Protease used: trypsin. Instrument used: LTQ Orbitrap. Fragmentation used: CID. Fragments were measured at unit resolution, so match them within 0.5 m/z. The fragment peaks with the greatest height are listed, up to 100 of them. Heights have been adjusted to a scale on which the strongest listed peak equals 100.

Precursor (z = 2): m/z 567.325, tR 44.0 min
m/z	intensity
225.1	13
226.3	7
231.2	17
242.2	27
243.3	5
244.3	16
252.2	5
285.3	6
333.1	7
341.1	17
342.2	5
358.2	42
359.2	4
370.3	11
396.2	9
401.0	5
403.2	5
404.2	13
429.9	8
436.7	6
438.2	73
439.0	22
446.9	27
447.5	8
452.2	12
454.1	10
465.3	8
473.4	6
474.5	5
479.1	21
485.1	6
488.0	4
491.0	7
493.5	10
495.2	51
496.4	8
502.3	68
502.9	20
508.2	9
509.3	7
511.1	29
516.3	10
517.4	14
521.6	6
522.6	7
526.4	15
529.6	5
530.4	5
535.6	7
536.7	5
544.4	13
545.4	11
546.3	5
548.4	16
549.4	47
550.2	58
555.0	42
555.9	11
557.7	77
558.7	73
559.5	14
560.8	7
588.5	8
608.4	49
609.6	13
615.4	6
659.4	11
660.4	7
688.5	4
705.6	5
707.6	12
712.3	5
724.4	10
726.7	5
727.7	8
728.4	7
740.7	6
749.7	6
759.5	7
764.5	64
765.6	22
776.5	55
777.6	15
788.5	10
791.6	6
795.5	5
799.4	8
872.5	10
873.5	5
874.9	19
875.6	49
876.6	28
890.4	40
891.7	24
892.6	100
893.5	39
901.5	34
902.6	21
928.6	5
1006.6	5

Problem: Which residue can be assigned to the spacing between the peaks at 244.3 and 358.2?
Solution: The gap is 113.9, which matches asparagine (N), residue mass 114.0.

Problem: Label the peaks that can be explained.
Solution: 225.1 (b2-NH3), 242.2 (b2), 244.3 (y2), 358.2 (y3), 359.2 (y3 iso1), 370.3 (b3), 446.9 (y8^2), 495.2 (y4), 496.4 (y4 iso1), 511.1 (y9^2), 526.4 (b5), 608.4 (y5), 609.6 (y5 iso1), 707.6 (y6), 759.5 (b7-NH3), 764.5 (y7), 765.6 (y7 iso1), 776.5 (b7), 777.6 (b7 iso1), 872.5 (b8-H2O), 890.4 (b8), 892.6 (y8), 893.5 (y8 iso1)

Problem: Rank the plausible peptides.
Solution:
1. IQQGVLHNPK, probability 99%

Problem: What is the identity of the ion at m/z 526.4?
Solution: Identity of m/z 526.4: b5 - the first 5 residues (IQQGV), charge 1+.

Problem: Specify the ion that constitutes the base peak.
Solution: It is y8 at m/z 892.6: the last 8 residues (QGVLHNPK), charge 1+.